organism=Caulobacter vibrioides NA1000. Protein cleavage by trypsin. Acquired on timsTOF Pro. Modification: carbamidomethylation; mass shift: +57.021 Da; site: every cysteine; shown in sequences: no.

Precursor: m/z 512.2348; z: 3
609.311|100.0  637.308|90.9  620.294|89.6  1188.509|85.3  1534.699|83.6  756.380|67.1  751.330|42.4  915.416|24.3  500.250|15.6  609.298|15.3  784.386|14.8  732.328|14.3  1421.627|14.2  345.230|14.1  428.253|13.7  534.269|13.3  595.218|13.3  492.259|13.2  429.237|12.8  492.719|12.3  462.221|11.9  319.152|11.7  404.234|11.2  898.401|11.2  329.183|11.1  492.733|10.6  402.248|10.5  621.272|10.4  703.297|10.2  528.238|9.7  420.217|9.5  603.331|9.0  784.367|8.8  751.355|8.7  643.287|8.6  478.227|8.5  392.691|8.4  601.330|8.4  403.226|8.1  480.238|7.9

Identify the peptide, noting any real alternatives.
* LDRDHFMSADEAK	almost certain, 99%

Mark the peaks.
b5++	319.15
y3-H2O	329.18
b6++	392.69
y4	462.22
b8-H2O++	492.72
b4	500.25
b9-H2O++	528.24
a5	609.31
y6	620.29
b5	637.31
y7	751.33
a6	756.38
b6	784.37
y8	898.40
b7	915.42
b10	1188.51
y12	1421.63
precursor	1534.70

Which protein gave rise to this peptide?
ATP-dependent Clp protease proteolytic subunit (clpP, B8GX16), residues 177 to 189.

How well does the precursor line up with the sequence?
The expected m/z is 512.2367, making the error -3.7 ppm.

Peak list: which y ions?
y4, y6, y7, y8 and y12.

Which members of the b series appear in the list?
b4, b5, b6, b7 and b10.